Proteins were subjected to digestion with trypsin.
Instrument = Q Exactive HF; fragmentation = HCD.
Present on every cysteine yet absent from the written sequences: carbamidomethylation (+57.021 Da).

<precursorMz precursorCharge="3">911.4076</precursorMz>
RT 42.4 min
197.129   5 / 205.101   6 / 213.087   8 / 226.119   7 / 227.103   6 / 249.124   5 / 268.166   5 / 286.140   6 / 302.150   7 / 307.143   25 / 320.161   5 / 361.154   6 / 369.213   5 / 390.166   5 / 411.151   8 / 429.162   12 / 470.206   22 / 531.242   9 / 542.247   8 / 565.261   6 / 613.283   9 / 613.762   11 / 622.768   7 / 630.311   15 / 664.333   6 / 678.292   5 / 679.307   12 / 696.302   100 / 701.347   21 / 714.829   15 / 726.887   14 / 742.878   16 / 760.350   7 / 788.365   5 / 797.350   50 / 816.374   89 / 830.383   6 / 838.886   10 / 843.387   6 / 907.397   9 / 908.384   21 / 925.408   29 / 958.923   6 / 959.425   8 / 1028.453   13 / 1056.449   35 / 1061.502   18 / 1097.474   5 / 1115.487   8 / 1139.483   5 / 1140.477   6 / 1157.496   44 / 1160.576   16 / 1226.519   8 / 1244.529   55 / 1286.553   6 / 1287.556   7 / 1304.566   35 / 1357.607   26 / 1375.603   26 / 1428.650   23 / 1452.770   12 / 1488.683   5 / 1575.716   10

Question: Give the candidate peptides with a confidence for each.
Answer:
1) KTDGEVADPN[Deamidated]SEIAFTMQTPEYCK	98%

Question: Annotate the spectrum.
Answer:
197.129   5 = ? / 205.101   6 = ? / 213.087   8 = DP internal / 226.119   7 = ? / 227.103   6 = PE internal / 249.124   5 = FT internal / 268.166   5 = ? / 286.140   6 = GEV internal / 302.150   7 = AFT-H2O internal / 307.143   25 = y2+ / 320.161   5 = AFT internal / 361.154   6 = TMQ internal / 369.213   5 = ? / 390.166   5 = PEY internal / 411.151   8 = ? / 429.162   12 = PN[Deamidated]SE internal / 470.206   22 = y3+ / 531.242   9 = b5+ / 542.247   8 = PN[Deamidated]SEI internal / 565.261   6 = ? / 613.283   9 = b6-NH3+ / 613.762   11 = b12-H2O++ / 622.768   7 = b12++ / 630.311   15 = b6+ / 664.333   6 = ? / 678.292   5 = y5-H2O+ / 679.307   12 = b13++ / 696.302   100 = y5+ / 701.347   21 = b7+ / 714.829   15 = b14++ / 726.887   14 = ? / 742.878   16 = ? / 760.350   7 = ? / 788.365   5 = b15++ / 797.350   50 = y6+ / 816.374   89 = b8+ / 830.383   6 = ? / 838.886   10 = b16++ / 843.387   6 = ? / 907.397   9 = y7-H2O+ / 908.384   21 = y7-NH3+ / 925.408   29 = y7+ / 958.923   6 = y16++ / 959.425   8 = b18-H2O++ / 1028.453   13 = b10+ / 1056.449   35 = y8+ / 1061.502   18 = ? / 1097.474   5 = b11-H2O+ / 1115.487   8 = b11+ / 1139.483   5 = y9-H2O+ / 1140.477   6 = y9-NH3+ / 1157.496   44 = y9+ / 1160.576   16 = ? / 1226.519   8 = b12-H2O+ / 1244.529   55 = b12+ / 1286.553   6 = y10-H2O+ / 1287.556   7 = y10-H2O+ 13C / 1304.566   35 = y10+ / 1357.607   26 = b13+ / 1375.603   26 = y11+ / 1428.650   23 = b14+ / 1452.770   12 = ? / 1488.683   5 = y12+ / 1575.716   10 = b15+

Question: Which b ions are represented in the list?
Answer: b5, b6, b7, b8, b10, b11, b12, b13, b14, b15 and b16.

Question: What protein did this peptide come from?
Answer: Ubiquinol-cytochrome c reductase iron-sulfur subunit (qcrA, Q0K6A5), residues 90 to 113.

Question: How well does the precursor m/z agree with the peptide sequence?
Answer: With a calculated m/z of 911.4070, the error comes to +0.6 ppm.

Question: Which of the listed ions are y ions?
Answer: y2, y3, y5, y6, y7, y8, y9, y10, y11, y12 and y16.